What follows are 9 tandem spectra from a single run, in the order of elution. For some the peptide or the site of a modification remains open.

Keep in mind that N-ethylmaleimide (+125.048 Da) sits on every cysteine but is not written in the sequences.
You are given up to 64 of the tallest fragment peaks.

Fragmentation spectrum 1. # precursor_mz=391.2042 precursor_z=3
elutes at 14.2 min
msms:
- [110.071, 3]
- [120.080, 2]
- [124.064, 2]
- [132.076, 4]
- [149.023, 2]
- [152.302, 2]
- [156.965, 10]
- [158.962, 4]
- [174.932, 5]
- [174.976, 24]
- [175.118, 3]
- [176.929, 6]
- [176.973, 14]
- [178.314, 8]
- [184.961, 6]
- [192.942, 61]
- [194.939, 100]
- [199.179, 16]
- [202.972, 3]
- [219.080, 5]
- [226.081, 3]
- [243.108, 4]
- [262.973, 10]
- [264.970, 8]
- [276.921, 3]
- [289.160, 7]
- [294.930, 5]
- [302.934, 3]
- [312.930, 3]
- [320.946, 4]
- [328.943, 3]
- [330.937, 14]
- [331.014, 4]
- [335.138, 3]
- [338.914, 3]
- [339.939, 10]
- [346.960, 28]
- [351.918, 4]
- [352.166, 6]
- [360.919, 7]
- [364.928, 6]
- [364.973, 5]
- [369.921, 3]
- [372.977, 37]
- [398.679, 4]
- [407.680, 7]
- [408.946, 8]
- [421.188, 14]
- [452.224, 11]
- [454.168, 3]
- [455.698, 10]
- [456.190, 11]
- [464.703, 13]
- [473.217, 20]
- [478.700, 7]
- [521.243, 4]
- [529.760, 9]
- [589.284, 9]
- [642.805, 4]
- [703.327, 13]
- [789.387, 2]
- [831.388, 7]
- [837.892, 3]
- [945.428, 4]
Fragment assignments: 175.118 [y1], 289.160 [y2], 452.224 [y3], 589.284 [y4], 703.327 [y5], 352.166 [y5++], 831.388 [y6], 945.428 [y7], 473.217 [y7++], 529.760 [y8++], 407.680 [y6-NH3++], 464.703 [y7-NH3++], 521.243 [y8-NH3++], 199.179 [a2], 110.071 [imm H]
Best hit: IINQNHYNR
Conf.: 99%
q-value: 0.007 | Residues whose order the peaks leave open: none

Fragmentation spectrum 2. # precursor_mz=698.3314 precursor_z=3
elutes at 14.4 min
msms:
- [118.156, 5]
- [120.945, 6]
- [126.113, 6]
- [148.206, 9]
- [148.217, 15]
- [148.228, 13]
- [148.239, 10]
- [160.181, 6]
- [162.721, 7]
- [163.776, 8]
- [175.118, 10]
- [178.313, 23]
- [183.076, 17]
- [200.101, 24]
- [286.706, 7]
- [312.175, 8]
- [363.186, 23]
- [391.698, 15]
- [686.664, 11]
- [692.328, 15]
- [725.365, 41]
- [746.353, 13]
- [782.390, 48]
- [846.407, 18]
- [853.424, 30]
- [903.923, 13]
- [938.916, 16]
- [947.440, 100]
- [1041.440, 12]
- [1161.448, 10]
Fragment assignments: 175.118 [y1], 312.175 [y2], 725.365 [y6], 363.186 [y6++], 782.390 [y7], 391.698 [y7++], 853.424 [y8], 746.353 [y14++], 846.407 [y16++], 903.923 [y17++], 947.440 [y18++], 200.101 [b2], 183.076 [b2-NH3], 692.328 [p-H2O+++]
Best hit: AQSDSLHQGSTQAGPSTQHR
Conf.: 90%
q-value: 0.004 | Residues whose order the peaks leave open: A1-Q2, S5-L6, H7-Q12, P15-Q18

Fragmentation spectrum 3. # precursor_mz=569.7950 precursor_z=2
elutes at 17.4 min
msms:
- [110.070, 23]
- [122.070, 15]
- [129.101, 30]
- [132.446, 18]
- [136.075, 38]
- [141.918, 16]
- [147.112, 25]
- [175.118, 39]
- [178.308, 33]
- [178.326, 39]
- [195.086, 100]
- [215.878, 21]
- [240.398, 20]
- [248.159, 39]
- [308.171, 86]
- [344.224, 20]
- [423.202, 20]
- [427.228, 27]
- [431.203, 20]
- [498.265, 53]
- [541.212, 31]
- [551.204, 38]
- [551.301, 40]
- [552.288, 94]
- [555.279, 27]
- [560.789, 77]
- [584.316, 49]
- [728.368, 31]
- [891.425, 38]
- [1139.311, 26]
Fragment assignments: 147.112 [y1], 248.159 [y2], 498.265 [y4], 555.279 [y5], 584.316 [b5], 728.368 [b7], 891.425 [b8], 129.101 [y1-H2O], 560.789 [p-H2O++], 136.075 [imm Y]
Best hit: RAQLDGSYTK
Conf.: 85%
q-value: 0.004 | Residues whose order the peaks leave open: R1-D5

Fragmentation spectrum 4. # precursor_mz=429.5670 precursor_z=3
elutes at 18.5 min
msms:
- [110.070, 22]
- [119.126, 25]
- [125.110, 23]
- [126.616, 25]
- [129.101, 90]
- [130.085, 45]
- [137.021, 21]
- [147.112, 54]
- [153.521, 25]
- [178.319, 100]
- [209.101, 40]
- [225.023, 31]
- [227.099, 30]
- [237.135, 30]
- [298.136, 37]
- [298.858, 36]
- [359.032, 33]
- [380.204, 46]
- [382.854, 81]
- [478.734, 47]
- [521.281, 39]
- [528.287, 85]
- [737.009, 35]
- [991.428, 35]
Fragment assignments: none
Best hit: not identified

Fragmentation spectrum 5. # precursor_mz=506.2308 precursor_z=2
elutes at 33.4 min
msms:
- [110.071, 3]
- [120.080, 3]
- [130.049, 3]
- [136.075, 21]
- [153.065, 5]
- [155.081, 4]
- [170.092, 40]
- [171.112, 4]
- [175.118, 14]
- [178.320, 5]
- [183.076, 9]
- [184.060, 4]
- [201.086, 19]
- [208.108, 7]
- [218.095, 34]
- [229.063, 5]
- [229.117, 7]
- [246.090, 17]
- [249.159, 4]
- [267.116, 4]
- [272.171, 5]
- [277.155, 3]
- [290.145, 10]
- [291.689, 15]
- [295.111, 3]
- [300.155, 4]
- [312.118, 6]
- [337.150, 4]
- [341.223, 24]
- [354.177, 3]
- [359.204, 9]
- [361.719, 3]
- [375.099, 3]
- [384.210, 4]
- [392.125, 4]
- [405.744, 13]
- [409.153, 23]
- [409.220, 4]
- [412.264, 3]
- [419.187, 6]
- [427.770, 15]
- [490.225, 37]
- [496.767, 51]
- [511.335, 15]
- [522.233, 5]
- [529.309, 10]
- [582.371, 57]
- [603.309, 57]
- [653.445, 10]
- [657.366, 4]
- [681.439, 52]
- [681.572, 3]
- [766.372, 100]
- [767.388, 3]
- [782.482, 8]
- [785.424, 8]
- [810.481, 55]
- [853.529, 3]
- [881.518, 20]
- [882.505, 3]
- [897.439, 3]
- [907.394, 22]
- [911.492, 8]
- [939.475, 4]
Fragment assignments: 175.118 [y1], 290.145 [y2], 419.187 [y3], 490.225 [y4], 603.309 [y5], 766.372 [y6], 246.090 [b2], 409.153 [b3], 522.233 [b4], 229.063 [b2-NH3], 392.125 [b3-NH3], 218.095 [a2], 136.075 [imm Y]
Best hit: NMYLAEDR
Conf.: 95%
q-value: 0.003 | Residues whose order the peaks leave open: N1-M2

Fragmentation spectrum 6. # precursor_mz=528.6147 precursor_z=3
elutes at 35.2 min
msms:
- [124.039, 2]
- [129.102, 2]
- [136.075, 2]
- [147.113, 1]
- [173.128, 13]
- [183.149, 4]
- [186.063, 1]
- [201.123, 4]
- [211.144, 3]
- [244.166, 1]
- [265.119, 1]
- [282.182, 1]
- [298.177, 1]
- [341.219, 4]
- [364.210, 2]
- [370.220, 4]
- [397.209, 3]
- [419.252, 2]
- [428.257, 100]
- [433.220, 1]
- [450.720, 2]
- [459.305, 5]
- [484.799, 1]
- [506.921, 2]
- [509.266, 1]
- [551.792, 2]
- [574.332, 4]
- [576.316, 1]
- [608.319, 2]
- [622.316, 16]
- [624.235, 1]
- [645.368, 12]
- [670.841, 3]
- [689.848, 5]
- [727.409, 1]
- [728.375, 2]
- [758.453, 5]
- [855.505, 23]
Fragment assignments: 147.113 [y1], 244.166 [y2], 341.219 [y3], 576.316 [y10++], 433.220 [b3], 509.266 [b8++], 622.316 [b10++], 670.841 [b11++], 129.102 [y1-H2O], 136.075 [imm Y]
Best hit: RFEPPARYPEPPK
Conf.: 90%
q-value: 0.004 | Residues whose order the peaks leave open: R1-E3, P4-Y8, P9-E10

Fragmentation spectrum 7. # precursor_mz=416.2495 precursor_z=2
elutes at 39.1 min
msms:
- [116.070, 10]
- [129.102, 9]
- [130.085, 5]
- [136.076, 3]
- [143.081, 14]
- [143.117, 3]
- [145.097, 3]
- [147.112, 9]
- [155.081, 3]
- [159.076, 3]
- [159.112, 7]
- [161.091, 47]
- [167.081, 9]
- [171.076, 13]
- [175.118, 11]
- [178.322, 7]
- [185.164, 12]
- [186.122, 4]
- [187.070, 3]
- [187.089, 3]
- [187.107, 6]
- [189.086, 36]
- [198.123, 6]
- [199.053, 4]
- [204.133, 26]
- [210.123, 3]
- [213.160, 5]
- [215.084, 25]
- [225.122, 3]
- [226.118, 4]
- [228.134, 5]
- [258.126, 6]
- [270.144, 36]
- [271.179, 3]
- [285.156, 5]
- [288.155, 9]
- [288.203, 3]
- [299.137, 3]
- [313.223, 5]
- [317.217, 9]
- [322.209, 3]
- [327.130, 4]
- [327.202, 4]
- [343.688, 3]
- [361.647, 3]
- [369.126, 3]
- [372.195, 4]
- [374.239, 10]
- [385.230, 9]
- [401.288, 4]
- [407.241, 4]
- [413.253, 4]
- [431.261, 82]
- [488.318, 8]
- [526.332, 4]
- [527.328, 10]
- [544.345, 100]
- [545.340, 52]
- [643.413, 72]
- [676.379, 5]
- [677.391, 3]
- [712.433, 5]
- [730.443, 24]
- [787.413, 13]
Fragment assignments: 147.112 [y1], 204.133 [y2], 317.217 [y3], 374.239 [y4], 431.261 [y5], 544.345 [y6], 643.413 [y7], 322.209 [y7++], 730.443 [y8], 189.086 [b2], 288.155 [b3], 129.102 [y1-H2O], 130.085 [y1-NH3], 186.122 [y2-H2O], 187.107 [y2-NH3], 712.433 [y8-H2O], 171.076 [b2-H2O], 270.144 [b3-H2O], 161.091 [a2], 407.241 [p-H2O++], 185.164 [int(VI-CO)], 213.160 [int(VI)], 228.134 [int(IGG)], 285.156 [int(GGLG)], 327.202 [int(VIGG)]
Best hit: TSVIGGLGK
Conf.: 99%
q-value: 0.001 | Residues whose order the peaks leave open: none

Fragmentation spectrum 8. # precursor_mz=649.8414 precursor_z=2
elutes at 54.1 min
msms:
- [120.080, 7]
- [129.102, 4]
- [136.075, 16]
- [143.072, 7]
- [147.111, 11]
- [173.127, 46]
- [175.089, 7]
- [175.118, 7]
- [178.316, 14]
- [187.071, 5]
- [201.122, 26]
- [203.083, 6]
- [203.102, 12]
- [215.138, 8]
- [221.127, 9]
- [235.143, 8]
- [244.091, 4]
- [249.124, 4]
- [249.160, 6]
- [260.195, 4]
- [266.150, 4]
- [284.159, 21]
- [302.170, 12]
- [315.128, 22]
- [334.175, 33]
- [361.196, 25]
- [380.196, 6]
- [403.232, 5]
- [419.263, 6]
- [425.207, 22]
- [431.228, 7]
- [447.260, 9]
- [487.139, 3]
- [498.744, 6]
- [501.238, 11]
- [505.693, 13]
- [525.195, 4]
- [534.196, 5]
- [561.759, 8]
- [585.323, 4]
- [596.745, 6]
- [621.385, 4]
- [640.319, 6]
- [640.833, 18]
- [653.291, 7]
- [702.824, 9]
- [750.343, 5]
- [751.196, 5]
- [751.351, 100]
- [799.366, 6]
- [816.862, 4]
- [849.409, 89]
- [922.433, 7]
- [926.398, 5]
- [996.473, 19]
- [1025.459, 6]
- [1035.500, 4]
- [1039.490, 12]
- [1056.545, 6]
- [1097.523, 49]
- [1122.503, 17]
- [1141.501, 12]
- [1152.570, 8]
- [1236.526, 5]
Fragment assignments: none
Best hit: none found

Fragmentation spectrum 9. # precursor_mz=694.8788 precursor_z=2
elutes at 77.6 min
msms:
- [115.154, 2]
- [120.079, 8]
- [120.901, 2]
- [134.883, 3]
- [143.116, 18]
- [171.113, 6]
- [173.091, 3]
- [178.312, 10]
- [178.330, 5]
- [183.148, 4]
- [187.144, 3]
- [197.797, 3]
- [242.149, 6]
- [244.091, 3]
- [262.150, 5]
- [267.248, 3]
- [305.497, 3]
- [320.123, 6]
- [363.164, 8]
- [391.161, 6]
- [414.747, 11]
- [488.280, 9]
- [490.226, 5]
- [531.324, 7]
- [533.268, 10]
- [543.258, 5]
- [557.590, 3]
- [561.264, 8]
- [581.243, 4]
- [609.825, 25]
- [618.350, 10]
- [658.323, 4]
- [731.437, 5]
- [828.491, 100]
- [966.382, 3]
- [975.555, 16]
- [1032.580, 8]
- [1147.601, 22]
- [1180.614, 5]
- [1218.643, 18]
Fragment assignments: 618.350 [y5], 731.437 [y6], 828.491 [y7], 414.747 [y7++], 975.555 [y8], 488.280 [y8++], 561.264 [b5], 658.323 [b6], 543.258 [b5-H2O], 533.268 [a5], 120.079 [imm F]
Best hit: QSPTFPLEVSKR
Conf.: 85%
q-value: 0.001 | Residues whose order the peaks leave open: Q1-T4, E8-R12

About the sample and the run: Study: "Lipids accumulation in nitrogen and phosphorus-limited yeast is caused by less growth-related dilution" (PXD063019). Species in the dataset: Yarrowia lipolytica and Rhodotorula toruloides. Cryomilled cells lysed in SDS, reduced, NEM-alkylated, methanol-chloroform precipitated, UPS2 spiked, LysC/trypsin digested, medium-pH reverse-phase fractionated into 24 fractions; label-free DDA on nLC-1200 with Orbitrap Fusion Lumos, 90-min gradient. The sample: strain: IFO0880; material: cells; method: label-free data-dependent acquisition, Orbitrap Fusion Lumos. Proteins were digested with trypsin. Method used for fragmentation: HCD.